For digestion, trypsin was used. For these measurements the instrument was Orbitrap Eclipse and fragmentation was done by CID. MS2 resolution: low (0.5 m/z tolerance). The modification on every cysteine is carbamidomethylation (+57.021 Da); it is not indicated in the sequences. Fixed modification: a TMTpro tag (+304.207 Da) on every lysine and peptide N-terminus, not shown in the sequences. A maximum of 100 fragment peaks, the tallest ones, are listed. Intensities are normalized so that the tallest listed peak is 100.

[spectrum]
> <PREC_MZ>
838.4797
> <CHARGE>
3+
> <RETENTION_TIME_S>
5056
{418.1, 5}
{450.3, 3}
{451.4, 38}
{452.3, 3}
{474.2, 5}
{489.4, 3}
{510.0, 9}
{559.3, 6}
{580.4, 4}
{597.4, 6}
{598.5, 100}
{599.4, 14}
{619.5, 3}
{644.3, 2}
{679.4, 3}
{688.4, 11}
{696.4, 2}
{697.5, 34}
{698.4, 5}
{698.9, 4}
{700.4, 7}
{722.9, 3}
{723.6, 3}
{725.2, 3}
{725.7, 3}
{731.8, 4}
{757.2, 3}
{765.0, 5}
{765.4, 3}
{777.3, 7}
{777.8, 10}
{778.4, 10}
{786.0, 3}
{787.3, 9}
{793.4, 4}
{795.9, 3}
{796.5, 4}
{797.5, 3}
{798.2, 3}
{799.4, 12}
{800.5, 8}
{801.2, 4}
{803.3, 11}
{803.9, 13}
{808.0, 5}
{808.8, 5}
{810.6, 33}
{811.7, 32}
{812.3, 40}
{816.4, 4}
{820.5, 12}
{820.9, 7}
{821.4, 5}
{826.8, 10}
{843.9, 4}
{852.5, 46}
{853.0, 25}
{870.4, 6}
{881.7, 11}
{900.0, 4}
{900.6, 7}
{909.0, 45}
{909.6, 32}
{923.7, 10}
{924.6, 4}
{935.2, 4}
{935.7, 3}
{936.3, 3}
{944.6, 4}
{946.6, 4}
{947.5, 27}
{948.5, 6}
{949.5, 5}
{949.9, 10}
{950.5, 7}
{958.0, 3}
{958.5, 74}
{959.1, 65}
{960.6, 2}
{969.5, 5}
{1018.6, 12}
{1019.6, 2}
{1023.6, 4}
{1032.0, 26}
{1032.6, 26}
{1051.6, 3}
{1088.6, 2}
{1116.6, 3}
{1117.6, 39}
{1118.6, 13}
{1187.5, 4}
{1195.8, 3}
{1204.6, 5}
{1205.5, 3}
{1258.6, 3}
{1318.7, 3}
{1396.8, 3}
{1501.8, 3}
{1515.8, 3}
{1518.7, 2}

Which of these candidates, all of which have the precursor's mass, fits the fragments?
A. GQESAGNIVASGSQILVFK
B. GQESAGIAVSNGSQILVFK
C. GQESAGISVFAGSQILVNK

B (GQESAGIAVSNGSQILVFK). For the b and y ions, the match counts are 11 for A, 15 for B and 7 for C.

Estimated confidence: 99%
Peak identities: y1 at 451.4, y1 iso1 at 452.3, b8++ at 510.0, b9++ at 559.3, y2-H2O at 580.4, y2 at 598.5, y2 iso1 at 599.4, b3 at 619.5, b4-H2O or b12++ at 688.4, y3 at 697.5, y3 iso1 at 698.4, y10++ at 698.9, b14++ at 795.9, y4 at 810.6, b15++ at 852.5, b16++ at 909.0, y5 at 923.7, y5 iso1 at 924.6, b7 at 947.5, b7 iso1 at 948.5, b17++ at 958.5, b8 at 1018.6, b8 iso1 at 1019.6, b18++ at 1032.0, y6 at 1051.6, b9 at 1117.6, b9 iso1 at 1118.6, y8 at 1195.8, b10 at 1204.6, b10 iso1 at 1205.5, b11 at 1318.7, y10 at 1396.8